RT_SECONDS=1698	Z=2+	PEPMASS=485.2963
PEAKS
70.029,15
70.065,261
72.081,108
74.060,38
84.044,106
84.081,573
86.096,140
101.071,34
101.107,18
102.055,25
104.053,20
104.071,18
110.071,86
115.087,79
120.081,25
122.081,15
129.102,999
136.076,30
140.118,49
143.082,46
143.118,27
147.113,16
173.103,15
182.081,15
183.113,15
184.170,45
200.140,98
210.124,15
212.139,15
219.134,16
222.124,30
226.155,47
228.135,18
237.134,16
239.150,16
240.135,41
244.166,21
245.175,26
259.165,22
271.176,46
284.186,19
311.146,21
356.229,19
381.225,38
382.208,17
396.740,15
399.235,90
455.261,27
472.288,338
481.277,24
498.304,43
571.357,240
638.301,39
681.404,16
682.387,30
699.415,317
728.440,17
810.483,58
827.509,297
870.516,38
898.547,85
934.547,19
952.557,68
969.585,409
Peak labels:
ion	m/z
y2 +TV	219.134
y4 +PR	472.288
y5 +V	571.357
y6 +Q	699.415
y7 +K	827.509
y8 +A	898.547
b2 +AA	143.082
b3 +K	271.176
b4 +Q	399.235
b5 +V	498.304
y4-NH3	455.261
y4-NH3++	228.135
y6-H2O	681.404
y6-NH3	682.387
y7-NH3	810.483
b4-H2O	381.225
b4-NH3	382.208
b5-NH3	481.277
a2	115.087
precursor	969.585
int(KQV)	356.229
imm. P	70.065
imm. V	72.081
imm. T	74.060
imm. Q-NH3	84.044
imm. K-NH3	84.081
imm. Q	101.071
imm. K	101.107
Best match: AAKQVPRTV
Confidence: 99%
Other candidates: none close
Chemical formula: C42H76N14O12
Precursor mass error: +1.4 ppm
Intensity explained: 61%
Bonds covered: 6 of 8
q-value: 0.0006
Source protein: Disks large-associated protein 5 (DLGAP5, Q15398)
Protein positions: 212-220
Taxon: Homo sapiens
Measured neutral mass: 968.578 Da

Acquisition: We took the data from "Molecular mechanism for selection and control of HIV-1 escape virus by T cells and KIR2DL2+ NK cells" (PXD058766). Species in the dataset: Homo sapiens and Human immunodeficiency virus 1. Recorded for this sample: strain: CD4.221-C*12:02; material: B lymphoblastoid cells; treatment: HIV-1 NL4-3 PolV472A infection; genotype: virus Pol V472A mutant; time: 3 days post infection; extract: HLA class I peptides (W6/32 immunoprecipitation); fraction: even fraction pool. No protease was used to prepare these peptides. What were the spectra measured on? Q Exactive HF.